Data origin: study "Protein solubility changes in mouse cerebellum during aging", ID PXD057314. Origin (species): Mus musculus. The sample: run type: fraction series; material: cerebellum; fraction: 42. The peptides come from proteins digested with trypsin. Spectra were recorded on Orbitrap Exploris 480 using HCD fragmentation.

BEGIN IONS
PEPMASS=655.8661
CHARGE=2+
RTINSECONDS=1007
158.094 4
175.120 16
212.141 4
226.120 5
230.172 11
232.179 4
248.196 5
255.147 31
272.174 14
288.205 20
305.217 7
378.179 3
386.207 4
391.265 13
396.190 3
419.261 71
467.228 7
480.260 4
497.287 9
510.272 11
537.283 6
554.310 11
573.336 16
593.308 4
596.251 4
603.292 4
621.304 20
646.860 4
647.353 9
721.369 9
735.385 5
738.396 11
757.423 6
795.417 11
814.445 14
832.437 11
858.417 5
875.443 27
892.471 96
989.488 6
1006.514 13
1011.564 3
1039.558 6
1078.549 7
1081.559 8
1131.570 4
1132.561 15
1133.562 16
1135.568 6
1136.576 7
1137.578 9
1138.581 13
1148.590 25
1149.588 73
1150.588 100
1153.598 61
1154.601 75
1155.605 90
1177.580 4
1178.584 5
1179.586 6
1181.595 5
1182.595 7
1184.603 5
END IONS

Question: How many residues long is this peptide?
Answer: Residue count: 10.

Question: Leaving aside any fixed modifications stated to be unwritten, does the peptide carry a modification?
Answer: Yes, the peptide carries a TMTpro tag on the N-terminus.

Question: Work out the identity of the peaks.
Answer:
  158.094 y1-NH3
  175.120 y1
  255.147 y2-NH3
  272.174 y2
  305.217 tag ion
  391.265 a1
  396.190 int PGPSG
  419.261 b1
  467.228 int PSGPQ
  480.260 y4-NH3
  497.287 y4
  537.283 y5-NH3
  554.310 y5
  573.336 b3
  646.860 precursor-H2O++
  647.353 precursor-NH3++
  721.369 y7-NH3
  738.396 y7
  757.423 b5
  795.417 y8
  814.445 b6
  875.443 y9-NH3
  892.471 y9
  1011.564 a8
  1039.558 b8

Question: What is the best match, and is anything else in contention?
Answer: [+304.2071]-NPGPSGPQPR
Confidence: 99%
Not ruled out: nothing close

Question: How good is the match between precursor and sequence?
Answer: +8.6 ppm, based on a calculated m/z of 655.8604.

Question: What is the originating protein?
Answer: Syntaxin-12 (Stx12, Q9ER00), residues 11 to 20.

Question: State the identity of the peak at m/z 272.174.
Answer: Assignment for m/z 272.174: y2, i.e. the last 2 residues (PR), charge 1+.